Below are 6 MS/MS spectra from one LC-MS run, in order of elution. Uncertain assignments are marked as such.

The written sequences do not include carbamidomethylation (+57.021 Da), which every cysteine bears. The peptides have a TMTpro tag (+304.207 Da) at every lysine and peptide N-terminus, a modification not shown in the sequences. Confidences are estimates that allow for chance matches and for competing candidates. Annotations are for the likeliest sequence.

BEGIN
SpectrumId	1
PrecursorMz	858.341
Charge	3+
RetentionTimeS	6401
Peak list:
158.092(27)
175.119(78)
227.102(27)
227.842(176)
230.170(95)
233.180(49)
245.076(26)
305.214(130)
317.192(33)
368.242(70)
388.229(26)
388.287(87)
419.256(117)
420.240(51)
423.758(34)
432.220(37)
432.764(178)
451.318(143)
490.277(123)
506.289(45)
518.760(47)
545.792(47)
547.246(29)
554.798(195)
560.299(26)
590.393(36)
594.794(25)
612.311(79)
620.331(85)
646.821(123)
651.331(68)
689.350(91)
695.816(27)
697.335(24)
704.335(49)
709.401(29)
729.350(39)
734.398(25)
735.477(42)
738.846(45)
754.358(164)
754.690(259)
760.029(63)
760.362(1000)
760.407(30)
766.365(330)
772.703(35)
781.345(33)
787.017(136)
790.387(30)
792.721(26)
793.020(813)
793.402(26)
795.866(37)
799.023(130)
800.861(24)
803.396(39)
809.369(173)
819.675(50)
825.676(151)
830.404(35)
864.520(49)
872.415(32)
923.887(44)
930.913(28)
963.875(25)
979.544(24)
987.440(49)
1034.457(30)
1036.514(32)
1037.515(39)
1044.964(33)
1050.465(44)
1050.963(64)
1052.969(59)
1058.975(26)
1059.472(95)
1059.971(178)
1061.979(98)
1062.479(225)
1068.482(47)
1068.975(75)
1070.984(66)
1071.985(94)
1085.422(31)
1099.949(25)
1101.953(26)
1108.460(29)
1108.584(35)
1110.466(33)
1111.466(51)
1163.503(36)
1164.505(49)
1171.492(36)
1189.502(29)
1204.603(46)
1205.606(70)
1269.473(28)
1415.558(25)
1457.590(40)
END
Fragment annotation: 451.318 y1 +K; 735.477 y3 +QR; 368.242 y3^2; 864.520 y4 +E; 432.764 y4^2; 979.544 y5 +D; 490.277 y5^2; 1108.584 y6 +E; 554.798 y6^2; 612.311 y7^2 +D; 695.816 y8^2 +S(ph); 419.256 b1 +N; 506.289 b2 +S; 620.331 b3 +N; 590.393 y2-NH3; 423.758 y4-H2O^2; 545.792 y6-H2O^2; 1205.606 y7-H2O; 646.821 y8-H3PO4^2; 704.335 y9-H3PO4^2; 689.350 b4-H3PO4; 803.396 b5-H3PO4; 1085.422 b7-H3PO4; 825.676 precursor-H3PO4^3; 305.214 tag ion
ID: NSNS(ph)NS(ph)DS(ph)DEDEQRK
Reliability: confident
Competing matches: -
Molecular formula: C79[13C]14H154N25[15N]4O49P3
Share of listed intensity explained: 24%
Source protein: RNA polymerase-associated protein CTR9 homolog (CTR9, Q6PD62)
Location: 1036-1050

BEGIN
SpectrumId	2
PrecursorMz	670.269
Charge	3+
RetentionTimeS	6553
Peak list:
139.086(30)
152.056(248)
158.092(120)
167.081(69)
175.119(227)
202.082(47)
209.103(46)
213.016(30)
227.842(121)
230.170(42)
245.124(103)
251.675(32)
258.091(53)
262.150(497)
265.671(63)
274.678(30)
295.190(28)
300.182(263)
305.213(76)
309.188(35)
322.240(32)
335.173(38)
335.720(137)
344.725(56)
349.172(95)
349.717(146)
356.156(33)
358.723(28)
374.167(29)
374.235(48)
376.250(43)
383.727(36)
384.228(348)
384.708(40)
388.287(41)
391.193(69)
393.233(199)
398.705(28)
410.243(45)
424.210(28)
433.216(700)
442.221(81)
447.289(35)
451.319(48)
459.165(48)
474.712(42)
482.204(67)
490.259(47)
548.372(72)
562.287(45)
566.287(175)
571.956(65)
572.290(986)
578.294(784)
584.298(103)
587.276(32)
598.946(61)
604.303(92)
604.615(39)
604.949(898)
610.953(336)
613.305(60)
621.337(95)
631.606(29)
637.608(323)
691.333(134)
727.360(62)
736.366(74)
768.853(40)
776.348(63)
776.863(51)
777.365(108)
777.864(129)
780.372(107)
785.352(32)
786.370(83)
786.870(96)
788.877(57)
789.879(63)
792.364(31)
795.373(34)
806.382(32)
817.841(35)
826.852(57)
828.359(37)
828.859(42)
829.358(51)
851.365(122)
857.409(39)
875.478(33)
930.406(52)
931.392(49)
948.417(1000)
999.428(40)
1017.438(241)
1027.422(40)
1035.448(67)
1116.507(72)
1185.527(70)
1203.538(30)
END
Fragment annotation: 175.119 y1 +R; 262.150 y2 +S; 391.193 y3 +E; 490.259 y4 +V; 604.303 y5 +N; 691.333 y6 +S; 851.365 y7 +C; 948.417 y8 +P; 474.712 y8^2; 158.092 y1-NH3; 245.124 y2-NH3; 374.167 y3-NH3; 587.276 y5-NH3; 930.406 y8-H2O; 931.392 y8-NH3; 1017.438 y9-H3PO4; 1116.507 y10-H3PO4; 265.671 b2-H3PO4^2; 349.172 b3-H3PO4^2; 398.705 b4-H3PO4^2; 482.204 b5-H3PO4^2; 637.608 precursor-H3PO4^3; 459.165 int. PCSN; 305.213 tag ion
ID: S(ph)RS(ph)VS(ph)PCSNVESR
Reliability: confident
Competing matches: -
Molecular formula: C64[13C]7H125N22[15N]2O35P3S
Share of listed intensity explained: 30%
Source protein: Serine/arginine repetitive matrix protein 2 (SRRM2, Q9UQ35)
Location: 950-962

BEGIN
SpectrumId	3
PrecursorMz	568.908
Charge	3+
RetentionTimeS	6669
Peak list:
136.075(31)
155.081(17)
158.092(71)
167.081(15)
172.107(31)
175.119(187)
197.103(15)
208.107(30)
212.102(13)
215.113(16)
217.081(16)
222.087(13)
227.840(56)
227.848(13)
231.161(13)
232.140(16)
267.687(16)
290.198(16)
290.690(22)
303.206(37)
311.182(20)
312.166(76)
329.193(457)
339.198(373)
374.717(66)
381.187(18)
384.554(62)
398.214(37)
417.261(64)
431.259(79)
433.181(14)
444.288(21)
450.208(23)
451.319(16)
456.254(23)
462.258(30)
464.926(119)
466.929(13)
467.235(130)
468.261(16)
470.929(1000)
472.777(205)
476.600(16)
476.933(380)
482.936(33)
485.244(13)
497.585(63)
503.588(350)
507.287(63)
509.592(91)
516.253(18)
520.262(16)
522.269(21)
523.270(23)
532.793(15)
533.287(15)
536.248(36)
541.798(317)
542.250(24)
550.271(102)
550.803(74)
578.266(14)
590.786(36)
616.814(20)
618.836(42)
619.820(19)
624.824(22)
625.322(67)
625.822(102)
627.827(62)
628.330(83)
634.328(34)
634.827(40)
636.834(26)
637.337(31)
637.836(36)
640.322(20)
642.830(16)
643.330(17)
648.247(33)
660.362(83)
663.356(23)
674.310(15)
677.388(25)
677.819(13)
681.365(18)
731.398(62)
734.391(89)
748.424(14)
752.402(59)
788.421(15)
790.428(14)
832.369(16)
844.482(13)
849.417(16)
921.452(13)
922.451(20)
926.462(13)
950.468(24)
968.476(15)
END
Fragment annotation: 175.119 y1 +R; 232.140 y2 +G; 329.193 y3 +P; 231.161 b1^2 +R; 677.388 b3 +TD; 339.198 b3^2; 748.424 b4 +A; 374.717 b4^2; 431.259 b5^2 +L; 158.092 y1-NH3; 215.113 y2-NH3; 311.182 y3-H2O; 312.166 y3-NH3; 398.214 y4-H3PO4; 660.362 b3-NH3; 731.398 b4-NH3; 844.482 b5-NH3; 472.777 b6-H3PO4^2; 536.248 precursor-H3PO4^3
ID: RTDALT(ph)S(ph)S(ph)PGR
Reliability: confident
Competing matches: -
Molecular formula: C54[13C]7H109N18[15N]2O30P3
Share of listed intensity explained: 29%
Source protein: DNA replication licensing factor MCM2 (MCM2, P49736)
Location: 34-44

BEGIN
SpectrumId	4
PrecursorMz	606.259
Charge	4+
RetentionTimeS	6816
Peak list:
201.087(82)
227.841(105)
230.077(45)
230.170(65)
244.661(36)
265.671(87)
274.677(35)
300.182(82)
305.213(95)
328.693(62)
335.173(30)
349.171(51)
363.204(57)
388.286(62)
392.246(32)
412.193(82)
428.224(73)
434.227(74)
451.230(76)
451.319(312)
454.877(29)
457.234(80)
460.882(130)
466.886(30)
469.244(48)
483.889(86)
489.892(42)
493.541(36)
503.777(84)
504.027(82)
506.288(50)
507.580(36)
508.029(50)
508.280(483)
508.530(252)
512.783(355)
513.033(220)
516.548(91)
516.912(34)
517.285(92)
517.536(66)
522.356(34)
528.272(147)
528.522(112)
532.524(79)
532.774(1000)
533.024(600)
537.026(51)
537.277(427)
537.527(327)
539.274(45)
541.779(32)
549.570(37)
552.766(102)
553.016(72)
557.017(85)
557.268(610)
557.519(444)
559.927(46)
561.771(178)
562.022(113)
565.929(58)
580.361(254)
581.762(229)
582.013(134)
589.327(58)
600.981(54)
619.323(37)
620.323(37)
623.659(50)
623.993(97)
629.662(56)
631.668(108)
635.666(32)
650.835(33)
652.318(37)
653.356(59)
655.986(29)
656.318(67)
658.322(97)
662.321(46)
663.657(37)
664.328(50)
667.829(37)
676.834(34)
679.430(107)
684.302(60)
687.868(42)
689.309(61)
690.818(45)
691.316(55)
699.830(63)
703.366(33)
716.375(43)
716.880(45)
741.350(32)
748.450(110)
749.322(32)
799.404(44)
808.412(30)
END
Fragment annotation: 451.319 y1 +K; 580.361 y2 +E; 679.430 y3 +V; 748.450 y4-H3PO4; 589.327 y8-H3PO4^2; 653.356 y9-H3PO4^2; 265.671 b2-H3PO4^2; 349.171 b3-H3PO4^2; 581.762 precursor-H3PO4^4; 305.213 tag ion; 582.013 precursor-H3PO4^4 13C
ID: S(ph)RS(ph)GS(ph)QGRTDS(ph)VEK
Reliability: doubtful
Competing matches: S(ph)RS(ph)GS(ph)QGRT(ph)DSVEK - doubtful; S(ph)RS(ph)GSQGRT(ph)DS(ph)VEK - doubtful
The fragments leave the site open.

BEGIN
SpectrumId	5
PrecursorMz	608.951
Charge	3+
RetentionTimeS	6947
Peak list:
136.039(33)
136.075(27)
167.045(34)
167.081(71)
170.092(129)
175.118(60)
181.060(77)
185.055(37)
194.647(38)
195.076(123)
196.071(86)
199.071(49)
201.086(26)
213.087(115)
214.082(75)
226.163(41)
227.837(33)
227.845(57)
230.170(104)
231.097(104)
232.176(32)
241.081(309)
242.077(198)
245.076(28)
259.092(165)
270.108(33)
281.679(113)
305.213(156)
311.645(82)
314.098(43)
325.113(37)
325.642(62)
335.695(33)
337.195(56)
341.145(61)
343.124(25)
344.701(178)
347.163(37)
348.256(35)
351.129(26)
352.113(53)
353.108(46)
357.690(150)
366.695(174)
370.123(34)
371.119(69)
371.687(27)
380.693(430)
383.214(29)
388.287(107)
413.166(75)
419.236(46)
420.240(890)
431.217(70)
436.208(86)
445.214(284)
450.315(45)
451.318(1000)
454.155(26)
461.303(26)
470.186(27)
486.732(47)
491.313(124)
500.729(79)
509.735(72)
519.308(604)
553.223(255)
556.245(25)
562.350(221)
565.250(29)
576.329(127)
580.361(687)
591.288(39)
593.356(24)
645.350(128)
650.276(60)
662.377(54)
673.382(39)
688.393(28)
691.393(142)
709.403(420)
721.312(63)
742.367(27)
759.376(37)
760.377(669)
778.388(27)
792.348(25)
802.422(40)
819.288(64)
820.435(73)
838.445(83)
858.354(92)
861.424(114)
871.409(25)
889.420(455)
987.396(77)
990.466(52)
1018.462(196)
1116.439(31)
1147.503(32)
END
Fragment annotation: 451.318 y1 +K; 226.163 y1^2; 580.361 y2 +E; 709.403 y3 +E; 838.445 y4 +E; 420.240 b1 +D; 519.308 b2 +V; 576.329 b3 +G; 858.354 b5 +S(ph)D; 987.396 b6 +E; 1116.439 b7 +E; 562.350 y2-H2O; 281.679 y2-H2O^2; 691.393 y3-H2O; 820.435 y4-H2O; 645.350 b4-H3PO4; 760.377 b5-H3PO4; 889.420 b6-H3PO4; 1018.462 b7-H3PO4; 1147.503 b8-H3PO4; 491.313 a2; 231.097 int. EE-CO; 241.081 int. EE-H2O; 245.076 int. DE; 259.092 int. EE; 305.213 tag ion
ID: DVGS(ph)DEEEEK
Reliability: confident
Competing matches: -
Molecular formula: C60[13C]14H120N13[15N]4O33P
Share of listed intensity explained: 58%

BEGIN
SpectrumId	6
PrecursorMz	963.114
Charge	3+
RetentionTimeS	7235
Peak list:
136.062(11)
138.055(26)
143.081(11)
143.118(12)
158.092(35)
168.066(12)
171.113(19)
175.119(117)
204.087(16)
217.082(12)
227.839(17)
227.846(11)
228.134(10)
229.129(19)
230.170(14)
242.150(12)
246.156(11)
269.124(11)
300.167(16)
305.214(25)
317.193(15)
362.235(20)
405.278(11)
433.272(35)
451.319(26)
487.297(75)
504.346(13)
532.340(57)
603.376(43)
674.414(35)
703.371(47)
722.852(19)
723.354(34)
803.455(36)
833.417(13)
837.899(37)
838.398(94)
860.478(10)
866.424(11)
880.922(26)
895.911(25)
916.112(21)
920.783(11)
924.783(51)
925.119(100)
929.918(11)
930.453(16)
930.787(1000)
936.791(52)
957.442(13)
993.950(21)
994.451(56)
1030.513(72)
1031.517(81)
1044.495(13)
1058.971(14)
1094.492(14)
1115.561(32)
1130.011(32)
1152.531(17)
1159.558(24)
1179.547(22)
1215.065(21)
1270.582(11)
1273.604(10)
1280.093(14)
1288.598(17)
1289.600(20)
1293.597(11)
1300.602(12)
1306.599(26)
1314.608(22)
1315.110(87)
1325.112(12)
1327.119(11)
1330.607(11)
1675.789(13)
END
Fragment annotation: 175.119 y1 +R; 246.156 y2 +A; 317.193 y3 +A; 487.297 y5 +GL; 703.371 y7 +SQ(deam); 1030.513 y10 +PTE; 1159.558 y11 +E; 1288.598 y12 +E; 722.852 y13^2 +R; 362.235 b1 +G; 433.272 b2 +A; 532.340 b3 +V; 603.376 b4 +A; 674.414 b5 +A; 803.455 b6 +E; 860.478 b7 +G; 158.092 y1-NH3; 229.129 y2-NH3; 300.167 y3-NH3; 1270.582 y12-H2O; 929.918 y17-H3PO4^2; 993.950 y19-H3PO4^2; 1115.561 b10-H2O; 405.278 a2; 504.346 a3; 930.453 precursor-H3PO4^3; 957.442 precursor-NH3^3; 242.150 int. AVA; 305.214 tag ion; 1031.517 y10 13C; 1289.600 y12 13C
ID: GAVAAEGASDT(ph)EREEPTESQ(deam)GLAAR
Reliability: fairly confident
Competing matches: -
Molecular formula: C108[13C]7H189N32[15N]2O50P
Share of listed intensity explained: 32%
Source protein: PHD and RING finger domain-containing protein 1 (PHRF1, Q9P1Y6)
Location: 907-931

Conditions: The biological material was derived from Homo sapiens. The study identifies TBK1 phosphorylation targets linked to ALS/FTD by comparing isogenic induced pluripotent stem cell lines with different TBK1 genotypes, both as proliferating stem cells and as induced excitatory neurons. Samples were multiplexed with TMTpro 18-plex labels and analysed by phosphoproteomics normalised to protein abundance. Cell pellets lysed in guanidine HCl, reduced, alkylated, LysC/trypsin digested, TMTpro 18-plex labelled and pooled; TiO2 phosphopeptide enrichment with flow-through kept; high-pH reversed-phase fractionation; Orbitrap LC-MS/MS with HCD MS2. Enzyme used for proteolysis: trypsin. The peptide ions were fragmented by HCD.